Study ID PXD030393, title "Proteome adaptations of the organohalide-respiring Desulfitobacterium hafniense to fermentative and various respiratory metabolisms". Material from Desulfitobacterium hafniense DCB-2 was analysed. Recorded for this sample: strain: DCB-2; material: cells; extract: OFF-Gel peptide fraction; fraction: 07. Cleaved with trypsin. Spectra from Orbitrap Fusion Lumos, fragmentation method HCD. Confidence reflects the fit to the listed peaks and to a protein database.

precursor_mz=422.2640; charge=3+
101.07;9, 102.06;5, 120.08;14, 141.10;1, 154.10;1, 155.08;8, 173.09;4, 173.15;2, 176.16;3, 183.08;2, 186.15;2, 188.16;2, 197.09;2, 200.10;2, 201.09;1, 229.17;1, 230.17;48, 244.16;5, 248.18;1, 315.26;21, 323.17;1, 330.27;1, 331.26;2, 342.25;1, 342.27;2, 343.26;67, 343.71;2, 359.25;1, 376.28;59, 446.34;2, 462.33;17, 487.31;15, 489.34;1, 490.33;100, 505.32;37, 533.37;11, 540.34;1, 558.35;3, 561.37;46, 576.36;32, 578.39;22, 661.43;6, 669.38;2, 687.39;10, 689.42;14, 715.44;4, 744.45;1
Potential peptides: {"(+229.16)-LFAQAEK(+229.16)": 0.99}
Molecular formula: C53[13C]8H99N11[15N]2O15 | Calculated mass: 1263.7593 Da | Bonds covered: 6 of 6 | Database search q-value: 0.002 | Protein match: Formiminotransferase-cyclodeaminase (Dhaf_3495, B8FQ52) | Stretches of unproven order: none
Peaks accounted for:
101.07;9 imm Q, 102.06;5 imm E, 120.08;14 imm F, 141.10;1 n/a, 154.10;1 n/a, 155.08;8 n/a, 173.09;4 internal AE-CO, 173.15;2 n/a, 176.16;3 n/a, 183.08;2 internal AE-H2O, 186.15;2 n/a, 188.16;2 n/a, 197.09;2 n/a, 200.10;2 internal AQ, 201.09;1 internal AE, 229.17;1 n/a, 230.17;48 whole tag, 244.16;5 y2-H2O 2+, 248.18;1 n/a, 315.26;21 a1, 323.17;1 n/a, 330.27;1 n/a, 331.26;2 n/a, 342.25;1 n/a, 342.27;2 n/a, 343.26;67 b1, 343.71;2 y4-H2O 2+, 359.25;1 y1-NH3, 376.28;59 y1, 446.34;2 n/a, 462.33;17 a2, 487.31;15 y2-H2O, 489.34;1 n/a, 490.33;100 b2, 505.32;37 y2, 533.37;11 a3, 540.34;1 n/a, 558.35;3 y3-H2O, 561.37;46 b3, 576.36;32 y3, 578.39;22 n/a, 661.43;6 a4, 669.38;2 n/a, 687.39;10 y4-NH3, 689.42;14 b4, 715.44;4 n/a, 744.45;1 n/a